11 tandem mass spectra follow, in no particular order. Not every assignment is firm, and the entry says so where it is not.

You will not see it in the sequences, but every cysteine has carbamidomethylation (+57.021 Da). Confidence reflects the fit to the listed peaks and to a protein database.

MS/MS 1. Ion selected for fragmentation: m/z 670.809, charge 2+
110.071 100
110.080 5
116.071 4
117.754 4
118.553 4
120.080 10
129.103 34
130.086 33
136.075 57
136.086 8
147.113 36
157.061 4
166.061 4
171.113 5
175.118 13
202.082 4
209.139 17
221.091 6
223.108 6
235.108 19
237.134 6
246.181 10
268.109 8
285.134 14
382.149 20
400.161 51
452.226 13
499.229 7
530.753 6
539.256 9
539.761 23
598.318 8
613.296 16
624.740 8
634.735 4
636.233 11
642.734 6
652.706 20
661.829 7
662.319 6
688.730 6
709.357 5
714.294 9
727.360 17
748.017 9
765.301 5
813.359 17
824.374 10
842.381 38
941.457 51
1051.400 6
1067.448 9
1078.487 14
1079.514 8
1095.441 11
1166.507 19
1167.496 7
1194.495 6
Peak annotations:
147.113,y1
246.181,y2
842.381,y7
941.457,y8
539.761,y9++
613.296,y10++
400.161,b3
499.229,b4
636.233,b5
1095.441,b9
1194.495,b10
129.103,y1-H2O
130.086,y1-NH3
824.374,y7-H2O
530.753,y9-H2O++
382.149,b3-H2O
235.108,a2
1166.507,a10
209.139,internal HV-CO
237.134,internal HV
285.134,internal FH
110.071,imm H
120.080,imm F
Candidates:
#1 DFHVDEQTTVK with a sodium ion in place of a proton (+21.982 Da); the site is not settled	0.90

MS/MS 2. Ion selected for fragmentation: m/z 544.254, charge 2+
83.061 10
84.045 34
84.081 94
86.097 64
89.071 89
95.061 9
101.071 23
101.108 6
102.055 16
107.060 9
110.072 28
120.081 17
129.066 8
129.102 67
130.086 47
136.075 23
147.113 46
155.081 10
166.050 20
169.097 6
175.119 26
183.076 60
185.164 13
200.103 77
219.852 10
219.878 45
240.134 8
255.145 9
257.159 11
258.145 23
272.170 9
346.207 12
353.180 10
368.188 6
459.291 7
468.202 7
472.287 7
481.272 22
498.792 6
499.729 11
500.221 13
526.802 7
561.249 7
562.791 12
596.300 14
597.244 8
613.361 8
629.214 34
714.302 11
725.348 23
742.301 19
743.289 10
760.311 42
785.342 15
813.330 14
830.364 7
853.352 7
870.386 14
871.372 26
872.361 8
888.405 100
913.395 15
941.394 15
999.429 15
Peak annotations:
147.113,y1
346.207,y3
459.291,y4
596.300,y5
725.348,y6
888.405,y7
200.103,b2
629.214,b5
742.301,b6
813.330,b7
941.394,b8
129.102,y1-H2O
130.086,y1-NH3
257.159,y2-H2O
258.145,y2-NH3
870.386,y7-H2O
871.372,y7-NH3
999.429,y8-NH3
499.729,y8-H2O++
500.221,y8-NH3++
183.076,b2-NH3
714.302,a6
785.342,a7
913.395,a8
84.045,imm E-H2O
84.081,imm K-NH3
86.097,imm L/I
101.071,imm Q
101.108,imm K
102.055,imm E
136.075,imm Y
Candidates:
#1 AQYEDIAQK and a sodium ion in place of a proton (+21.982 Da), position not fixed by the fragments	0.90

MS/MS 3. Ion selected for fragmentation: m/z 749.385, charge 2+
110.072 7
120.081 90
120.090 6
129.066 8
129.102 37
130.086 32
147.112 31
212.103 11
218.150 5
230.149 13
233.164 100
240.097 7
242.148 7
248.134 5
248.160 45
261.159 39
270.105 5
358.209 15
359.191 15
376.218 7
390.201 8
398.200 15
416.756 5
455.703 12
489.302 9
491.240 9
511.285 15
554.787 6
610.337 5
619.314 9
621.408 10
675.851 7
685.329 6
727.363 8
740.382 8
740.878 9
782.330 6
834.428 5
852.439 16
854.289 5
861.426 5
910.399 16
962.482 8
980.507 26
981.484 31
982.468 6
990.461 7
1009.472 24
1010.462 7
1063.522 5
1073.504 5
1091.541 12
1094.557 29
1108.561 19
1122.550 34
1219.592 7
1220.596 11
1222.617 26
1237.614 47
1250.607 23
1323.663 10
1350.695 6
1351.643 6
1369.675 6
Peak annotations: no assignments
Candidates: unidentified

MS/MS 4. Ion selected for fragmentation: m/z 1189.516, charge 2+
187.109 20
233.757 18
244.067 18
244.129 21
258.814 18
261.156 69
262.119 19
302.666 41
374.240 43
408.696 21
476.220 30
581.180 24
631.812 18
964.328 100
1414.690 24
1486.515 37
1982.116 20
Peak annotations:
261.156,y2
374.240,y3
1414.690,y12
581.180,b5
964.328,b9
1486.515,b13
244.129,y2-NH3
262.119,internal FN
Candidates:
#1 DVDDNGPNDPFYDGTFNVLNK plus a sodium ion in place of a proton (+21.982 Da), site not determined	0.40

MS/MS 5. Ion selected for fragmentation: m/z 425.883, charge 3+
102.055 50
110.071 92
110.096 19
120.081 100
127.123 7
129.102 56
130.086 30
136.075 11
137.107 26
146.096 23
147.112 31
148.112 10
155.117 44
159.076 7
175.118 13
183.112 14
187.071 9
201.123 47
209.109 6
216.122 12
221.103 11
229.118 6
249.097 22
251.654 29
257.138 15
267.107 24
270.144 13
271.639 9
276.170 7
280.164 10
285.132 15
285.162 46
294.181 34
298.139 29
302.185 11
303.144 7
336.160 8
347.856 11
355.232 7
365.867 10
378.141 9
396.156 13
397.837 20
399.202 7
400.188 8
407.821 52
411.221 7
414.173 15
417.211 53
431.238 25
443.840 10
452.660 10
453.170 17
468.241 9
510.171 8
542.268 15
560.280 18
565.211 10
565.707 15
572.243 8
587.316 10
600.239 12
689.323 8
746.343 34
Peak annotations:
147.112,y1
294.181,y2
431.238,y3
216.122,y3++
560.280,y4
689.323,y5
746.343,y6
302.185,b2
417.211,b3
209.109,b3++
587.316,b5
129.102,y1-H2O
130.086,y1-NH3
276.170,y2-H2O
542.268,y4-H2O
271.639,y4-H2O++
336.160,y5-H2O++
285.162,b2-NH3
399.202,b3-H2O
400.188,b3-NH3
257.138,b4-NH3++
146.096,a1
159.076,internal GE-CO
187.071,internal GE
201.123,internal DL-CO
229.118,internal DL
249.097,internal EH-H2O
267.107,internal EH
285.132,internal HF
414.173,internal EHF
453.170,internal GEEH
102.055,imm E
110.071,imm H
120.081,imm F
Candidates:
#1 (+26)-FKDLGEEHFK	0.85
Matched intensity: 66%
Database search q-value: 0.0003

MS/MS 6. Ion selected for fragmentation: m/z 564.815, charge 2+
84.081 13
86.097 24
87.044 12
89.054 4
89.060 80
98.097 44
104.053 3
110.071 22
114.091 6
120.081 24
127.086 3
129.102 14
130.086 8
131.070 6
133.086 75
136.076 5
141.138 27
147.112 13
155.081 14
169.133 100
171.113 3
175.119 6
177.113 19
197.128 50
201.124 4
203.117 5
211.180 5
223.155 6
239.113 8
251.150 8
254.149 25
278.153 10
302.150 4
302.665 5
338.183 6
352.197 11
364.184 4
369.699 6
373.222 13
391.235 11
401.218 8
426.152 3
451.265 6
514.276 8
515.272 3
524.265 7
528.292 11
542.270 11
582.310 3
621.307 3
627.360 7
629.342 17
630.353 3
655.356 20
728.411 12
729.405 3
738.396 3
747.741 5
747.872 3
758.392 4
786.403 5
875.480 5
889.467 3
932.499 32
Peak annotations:
147.112,y1
278.153,y2
391.235,y3
528.292,y4
629.342,y5
728.411,y6
875.480,y7
932.499,y8
197.128,b2
254.149,b3
401.218,b4
738.396,b7
369.699,b7++
129.102,y1-H2O
130.086,y1-NH3
98.097,a1
169.133,a2
373.222,a4
201.124,internal VT
223.155,internal HL-CO
239.113,internal TH
251.150,internal HL
338.183,internal VTH
352.197,internal THL
451.265,internal VTHL
84.081,imm K-NH3
86.097,imm L/I
104.053,imm M
110.071,imm H
120.081,imm F
Candidates:
#1 (+26)-VAGFVTHLMK	0.75

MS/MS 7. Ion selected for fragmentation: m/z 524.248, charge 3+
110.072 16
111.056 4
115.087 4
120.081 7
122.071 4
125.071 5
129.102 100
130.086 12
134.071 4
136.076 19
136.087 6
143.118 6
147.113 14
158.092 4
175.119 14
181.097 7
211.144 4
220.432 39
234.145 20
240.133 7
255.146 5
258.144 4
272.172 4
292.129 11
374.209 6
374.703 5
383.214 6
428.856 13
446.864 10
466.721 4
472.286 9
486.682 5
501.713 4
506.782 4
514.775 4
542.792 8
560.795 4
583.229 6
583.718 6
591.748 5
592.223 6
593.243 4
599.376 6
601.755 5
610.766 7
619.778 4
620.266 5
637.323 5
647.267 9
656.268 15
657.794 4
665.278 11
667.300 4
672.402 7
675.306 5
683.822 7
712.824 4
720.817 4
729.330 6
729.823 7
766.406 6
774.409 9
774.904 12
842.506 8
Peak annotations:
147.113,y1
599.376,y5
842.506,y7
665.278,y10++
729.330,y11++
486.682,b7++
591.748,b9++
712.824,b11++
129.102,y1-H2O
130.086,y1-NH3
258.144,y2-H2O
656.268,y10-H2O++
720.817,y11-NH3++
583.229,b9-NH3++
Candidates:
#1 LKECCDKPLLEK plus a calcium ion in place of two protons (+37.947 Da), site not determined	0.90

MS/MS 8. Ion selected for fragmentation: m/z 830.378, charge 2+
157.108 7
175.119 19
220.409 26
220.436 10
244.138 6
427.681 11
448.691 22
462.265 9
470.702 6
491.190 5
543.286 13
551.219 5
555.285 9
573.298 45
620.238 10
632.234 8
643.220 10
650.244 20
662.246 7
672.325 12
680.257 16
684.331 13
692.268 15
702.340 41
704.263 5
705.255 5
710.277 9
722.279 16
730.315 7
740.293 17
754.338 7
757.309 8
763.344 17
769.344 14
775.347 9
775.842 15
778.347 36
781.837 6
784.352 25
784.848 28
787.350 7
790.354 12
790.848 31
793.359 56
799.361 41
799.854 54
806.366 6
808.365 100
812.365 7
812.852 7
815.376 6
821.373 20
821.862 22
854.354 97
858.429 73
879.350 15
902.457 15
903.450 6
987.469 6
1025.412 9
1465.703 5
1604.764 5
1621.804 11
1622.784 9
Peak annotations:
175.119,y1
462.265,y4
902.457,b8
157.108,y1-H2O
244.138,y2-H2O
740.293,y6-H2O
448.691,y7-H2O++
821.373,prec-H2O++
821.862,prec-NH3++
Candidates:
#1 VYTMGPPREELSSR with a calcium ion in place of two protons (+37.947 Da) (unlocalised)	0.40

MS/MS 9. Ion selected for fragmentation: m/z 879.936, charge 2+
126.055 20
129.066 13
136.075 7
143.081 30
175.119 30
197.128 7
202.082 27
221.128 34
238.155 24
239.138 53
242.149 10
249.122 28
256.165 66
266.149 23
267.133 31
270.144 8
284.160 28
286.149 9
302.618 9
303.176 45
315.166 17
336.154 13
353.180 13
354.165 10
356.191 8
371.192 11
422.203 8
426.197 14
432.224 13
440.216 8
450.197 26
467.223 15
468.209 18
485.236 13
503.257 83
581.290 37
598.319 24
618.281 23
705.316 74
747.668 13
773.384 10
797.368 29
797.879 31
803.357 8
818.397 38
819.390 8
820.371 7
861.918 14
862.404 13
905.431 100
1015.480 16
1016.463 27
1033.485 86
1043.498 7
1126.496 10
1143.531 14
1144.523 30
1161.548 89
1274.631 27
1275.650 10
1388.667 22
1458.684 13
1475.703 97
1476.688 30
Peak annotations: no assignments
Candidates: no confident match

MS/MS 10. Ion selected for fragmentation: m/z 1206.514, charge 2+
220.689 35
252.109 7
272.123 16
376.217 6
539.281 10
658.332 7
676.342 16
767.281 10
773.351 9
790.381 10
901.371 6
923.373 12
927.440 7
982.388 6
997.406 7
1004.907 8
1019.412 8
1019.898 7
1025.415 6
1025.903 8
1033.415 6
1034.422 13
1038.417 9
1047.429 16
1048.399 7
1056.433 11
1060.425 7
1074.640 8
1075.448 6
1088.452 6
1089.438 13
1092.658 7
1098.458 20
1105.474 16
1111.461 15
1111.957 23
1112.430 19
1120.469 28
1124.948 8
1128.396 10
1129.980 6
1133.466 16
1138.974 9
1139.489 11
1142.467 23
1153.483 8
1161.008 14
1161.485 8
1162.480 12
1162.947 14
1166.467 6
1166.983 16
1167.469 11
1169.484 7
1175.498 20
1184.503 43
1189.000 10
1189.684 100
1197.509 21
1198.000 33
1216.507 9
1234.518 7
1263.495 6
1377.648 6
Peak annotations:
376.217,y3
539.281,y4
676.342,y5
790.381,y6
927.440,y7
272.123,b3
997.406,b9
1133.466,b19++
658.332,y5-H2O
773.351,y6-NH3
1169.484,y19-NH3++
1060.425,b18-H2O++
1124.948,b19-NH3++
1197.509,prec-H2O++
1198.000,prec-NH3++
Candidates:
#1 GDVFTCSVMHEALHNHYTQK plus a calcium ion in place of two protons (+37.947 Da), site not determined	0.40

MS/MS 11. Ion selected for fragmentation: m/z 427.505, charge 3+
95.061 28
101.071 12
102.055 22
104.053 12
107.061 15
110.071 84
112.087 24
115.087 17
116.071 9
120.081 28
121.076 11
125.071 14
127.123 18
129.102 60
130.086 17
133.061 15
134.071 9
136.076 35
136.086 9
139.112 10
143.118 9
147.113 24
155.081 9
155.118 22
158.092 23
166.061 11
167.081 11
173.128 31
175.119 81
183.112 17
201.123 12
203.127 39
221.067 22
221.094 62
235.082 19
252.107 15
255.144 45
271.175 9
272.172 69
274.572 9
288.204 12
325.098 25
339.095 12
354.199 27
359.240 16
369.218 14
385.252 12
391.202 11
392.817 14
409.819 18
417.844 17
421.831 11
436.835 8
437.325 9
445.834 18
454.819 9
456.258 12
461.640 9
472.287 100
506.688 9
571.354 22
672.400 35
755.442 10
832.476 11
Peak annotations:
175.119,y1
288.204,y2
359.240,y3
252.107,b2
274.572,b4++
339.095,b5++
461.640,b7++
158.092,y1-NH3
271.175,y2-NH3
456.258,y4-NH3
506.688,y8-NH3++
235.082,b2-NH3
421.831,prec-NH3+++
102.055,imm E
104.053,imm M
110.071,imm H
112.087,imm R-NH3
Candidates:
#1 NHEEEMNALR with a calcium ion in place of two protons (+37.947 Da) (unlocalised)	0.90

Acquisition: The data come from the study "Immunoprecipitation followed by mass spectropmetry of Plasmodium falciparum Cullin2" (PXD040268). Taxon: Plasmodium falciparum 3D7. Sample details: material: asexual blood-stage parasites (saponin-isolated); extract: anti-HA immunoprecipitate. Proteolytic enzyme: trypsin. Fragmentation was carried out by HCD, with Q Exactive HF as the instrument.